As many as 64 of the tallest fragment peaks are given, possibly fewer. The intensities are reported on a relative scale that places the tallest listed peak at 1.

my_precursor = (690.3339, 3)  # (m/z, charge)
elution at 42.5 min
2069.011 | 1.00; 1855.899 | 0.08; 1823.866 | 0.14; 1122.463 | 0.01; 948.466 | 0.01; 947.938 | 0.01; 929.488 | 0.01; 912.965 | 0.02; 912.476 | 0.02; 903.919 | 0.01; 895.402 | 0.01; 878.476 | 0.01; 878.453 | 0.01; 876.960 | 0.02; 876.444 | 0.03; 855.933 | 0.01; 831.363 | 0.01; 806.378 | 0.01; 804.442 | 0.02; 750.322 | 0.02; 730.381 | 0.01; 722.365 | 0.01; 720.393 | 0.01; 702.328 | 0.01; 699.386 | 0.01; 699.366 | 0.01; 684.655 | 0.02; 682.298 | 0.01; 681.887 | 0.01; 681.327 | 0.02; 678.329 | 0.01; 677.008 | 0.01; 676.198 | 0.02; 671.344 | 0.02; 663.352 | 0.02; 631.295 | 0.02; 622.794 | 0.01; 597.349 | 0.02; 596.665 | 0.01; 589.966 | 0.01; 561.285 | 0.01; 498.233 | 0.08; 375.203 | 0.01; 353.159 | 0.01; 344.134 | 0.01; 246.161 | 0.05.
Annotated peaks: 498.233 y8(2+), 684.655 prec-17(3+), 699.366 b6, 702.328 y6-17, 831.363 y7-17, 903.919 b15-17(2+), 947.938 b16(2+), 1823.866 b15
Candidates:
1) [Carbamidomethyl]-RPPGYAFLDFEDSRDAR (0.35)
2) something unlisted (0.65)

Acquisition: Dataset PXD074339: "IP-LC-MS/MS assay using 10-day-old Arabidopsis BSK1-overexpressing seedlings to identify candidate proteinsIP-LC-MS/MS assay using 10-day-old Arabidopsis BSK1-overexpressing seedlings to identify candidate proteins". The sample was prepared from Arabidopsis thaliana. The sample: material: seedlings; time: 10 days; extract: anti-GFP immunoprecipitation. Proteolysis: trypsin. MS2 spectra: CID, acquired on timsTOF Pro.